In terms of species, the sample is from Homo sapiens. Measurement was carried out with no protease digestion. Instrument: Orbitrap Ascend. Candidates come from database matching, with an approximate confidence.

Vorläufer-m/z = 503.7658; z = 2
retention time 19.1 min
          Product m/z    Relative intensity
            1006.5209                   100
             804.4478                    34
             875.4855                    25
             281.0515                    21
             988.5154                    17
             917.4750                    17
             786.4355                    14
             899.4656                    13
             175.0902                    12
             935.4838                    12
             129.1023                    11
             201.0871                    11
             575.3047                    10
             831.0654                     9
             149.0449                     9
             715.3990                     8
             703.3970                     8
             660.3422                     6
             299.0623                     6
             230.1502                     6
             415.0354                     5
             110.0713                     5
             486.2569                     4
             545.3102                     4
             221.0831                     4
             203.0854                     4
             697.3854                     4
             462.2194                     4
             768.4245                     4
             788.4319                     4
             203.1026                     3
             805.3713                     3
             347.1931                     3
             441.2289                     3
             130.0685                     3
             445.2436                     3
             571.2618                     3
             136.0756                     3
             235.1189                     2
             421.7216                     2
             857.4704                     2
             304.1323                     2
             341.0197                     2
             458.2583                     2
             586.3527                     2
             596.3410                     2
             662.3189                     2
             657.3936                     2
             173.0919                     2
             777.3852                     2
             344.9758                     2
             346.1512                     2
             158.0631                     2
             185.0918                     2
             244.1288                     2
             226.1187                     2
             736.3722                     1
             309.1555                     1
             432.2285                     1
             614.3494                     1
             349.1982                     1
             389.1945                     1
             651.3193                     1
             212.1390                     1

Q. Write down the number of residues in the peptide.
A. The peptide is 9 residues long.

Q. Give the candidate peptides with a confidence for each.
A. MATKIDKEA, 99%

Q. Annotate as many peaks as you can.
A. precursor (1006.5209), y7 (804.4478), y8 (875.4855), b8 (917.4750), y7-H2O (786.4355), b8-H2O (899.4656), a2 (175.0902), y2-H2O (201.0871), y5 (575.3047), y6 (703.3970), b6 (660.3422), internal-IDKE (486.2569), b5 (545.3102), b2 (203.0854), y4 (462.2194), b7 (788.4319), y3 (347.1931), y8-H2O (857.4704), b3 (304.1323), internal-TKID (458.2583), b4 (432.2285)